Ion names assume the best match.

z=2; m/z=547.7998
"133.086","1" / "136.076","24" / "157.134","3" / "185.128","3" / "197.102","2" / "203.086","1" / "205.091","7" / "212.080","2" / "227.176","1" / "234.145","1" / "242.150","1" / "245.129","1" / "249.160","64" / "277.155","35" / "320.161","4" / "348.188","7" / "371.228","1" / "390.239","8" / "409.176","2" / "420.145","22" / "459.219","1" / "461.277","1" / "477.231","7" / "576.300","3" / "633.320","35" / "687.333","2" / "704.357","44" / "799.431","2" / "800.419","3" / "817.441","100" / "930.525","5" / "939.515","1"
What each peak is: 136.076 -> imm(Y) | 227.176 -> int. LL | 234.145 -> y2 | 249.160 -> a2 | 277.155 -> b2 | 348.188 -> y3 | 390.239 -> b3 | 687.333 -> y6-NH3 | 704.357 -> y6 | 799.431 -> y7-H2O | 800.419 -> y7-NH3 | 817.441 -> y7 | 930.525 -> y8
Possible sequences:
1) YLLELNNSK at M+1 - confident
PTMs: none
Calculated mass: 1092.5815 Da
Matched intensity: 75%
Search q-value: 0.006
Protein's organism: Exaiptasia diaphana
Neutral mass: 1093.585 Da (M+1 peak)

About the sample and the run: Taxonomy: Exaiptasia diaphana. Phosphoproteomics of the sea anemone Aiptasia comparing aposymbiotic (symbiont-free) and symbiotic anemones. Sample conditions: material: whole anemones; extract: TiO2 phosphopeptide enrichment after high pH fractionation. The digest was prepared with trypsin. Where isotope peaks gave a fragment's charge, it was converted to its singly charged m/z.